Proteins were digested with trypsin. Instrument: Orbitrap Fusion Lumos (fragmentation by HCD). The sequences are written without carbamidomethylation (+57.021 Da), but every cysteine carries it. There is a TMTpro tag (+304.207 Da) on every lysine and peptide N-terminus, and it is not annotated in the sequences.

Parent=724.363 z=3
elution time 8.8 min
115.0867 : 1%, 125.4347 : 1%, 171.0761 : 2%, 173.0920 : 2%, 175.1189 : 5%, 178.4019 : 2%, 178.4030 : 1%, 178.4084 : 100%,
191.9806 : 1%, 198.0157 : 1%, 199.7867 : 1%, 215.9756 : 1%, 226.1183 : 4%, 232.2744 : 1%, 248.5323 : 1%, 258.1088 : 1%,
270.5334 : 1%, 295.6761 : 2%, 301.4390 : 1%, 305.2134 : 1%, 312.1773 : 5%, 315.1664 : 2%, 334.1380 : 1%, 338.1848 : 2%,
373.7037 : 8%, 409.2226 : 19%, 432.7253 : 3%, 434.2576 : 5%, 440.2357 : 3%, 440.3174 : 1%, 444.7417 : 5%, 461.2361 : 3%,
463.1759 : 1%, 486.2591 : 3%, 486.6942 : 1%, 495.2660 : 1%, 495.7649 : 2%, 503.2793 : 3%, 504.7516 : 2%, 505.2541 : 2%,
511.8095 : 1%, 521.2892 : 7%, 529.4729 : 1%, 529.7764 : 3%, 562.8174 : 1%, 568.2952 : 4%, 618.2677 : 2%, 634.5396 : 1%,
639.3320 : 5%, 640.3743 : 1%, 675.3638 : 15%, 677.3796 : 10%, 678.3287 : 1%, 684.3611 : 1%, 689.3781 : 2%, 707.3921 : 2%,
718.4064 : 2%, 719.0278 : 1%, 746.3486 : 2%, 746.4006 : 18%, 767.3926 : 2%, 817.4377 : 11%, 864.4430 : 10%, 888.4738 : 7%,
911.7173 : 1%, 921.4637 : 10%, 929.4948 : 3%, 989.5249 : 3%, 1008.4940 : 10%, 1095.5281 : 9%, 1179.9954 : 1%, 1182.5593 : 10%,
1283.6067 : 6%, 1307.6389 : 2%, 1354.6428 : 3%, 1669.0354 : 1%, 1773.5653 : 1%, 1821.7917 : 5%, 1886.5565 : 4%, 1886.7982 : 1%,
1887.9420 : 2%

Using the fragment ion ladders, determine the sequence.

Precursor m/z = 724.363, charge = 3+, neutral mass = 2170.067 Da.

The y series is read from the C-terminus and starts from water plus a proton (19.018):
y1 175.1189: +156.1011 = R
y2 312.1773: +137.0584 = H
y3 440.2357: +128.0584 = Q
y4 568.2952: +128.0595 = Q
y5 639.3320: +71.0368 = A
y6 767.3926: +128.0606 = Q
y7 864.4430: +97.0504 = P
y8 921.4637: +57.0207 = G
y9 1008.4940: +87.0303 = S
y10 1095.5281: +87.0341 = S
y11 1182.5593: +87.0312 = S
y12 1283.6067: +101.0474 = T
y13 1354.6428: +71.0361 = A
Between the last y ion and the whole peptide (MH+): 816.43 = an unresolved gap

The b-ion series, read from the N-terminus, with a start of 1.007 (one proton):
b1 434.2576: +433.2503 = E with the terminal +304.21
b2 521.2892: +87.0316 = S
b4 675.3638: +154.0746 = a gap that fits G + P (order open)
b5 746.4006: +71.0368 = A
b6 817.4377: +71.0371 = A
b7 888.4738: +71.0361 = A
b8 989.5249: +101.0511 = T
b ion 1307.6389: +318.1140 = an unresolved gap

These steps get as far as ES{154.0746}AAATSSSGPQAQQHR, leaving the gaps open.

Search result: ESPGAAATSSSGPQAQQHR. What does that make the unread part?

154.0746: PG, 154.074 by calculation
Total: 2170.069 Da calculated, 2170.067 Da from the precursor.

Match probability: 99%
Explained peaks: 175.1189 (y1); 312.1773 (y2); 440.2357 (y3); 568.2952 (y4); 639.3320 (y5); 767.3926 (y6); 864.4430 (y7); 432.7253 (y7++); 921.4637 (y8); 461.2361 (y8++); 1008.4940 (y9); 504.7516 (y9++); 1095.5281 (y10); 1182.5593 (y11); 1283.6067 (y12); 1354.6428 (y13); 434.2576 (b1); 521.2892 (b2); 675.3638 (b4); 746.4006 (b5); 817.4377 (b6); 888.4738 (b7); 989.5249 (b8); 1307.6389 (b12); 503.2793 (b2-H2O); 718.4064 (a5); 173.0920 (int(AT)); 226.1183 (int(PQ)); 315.1664 (int(AAAT)); 305.2134 (intact tag)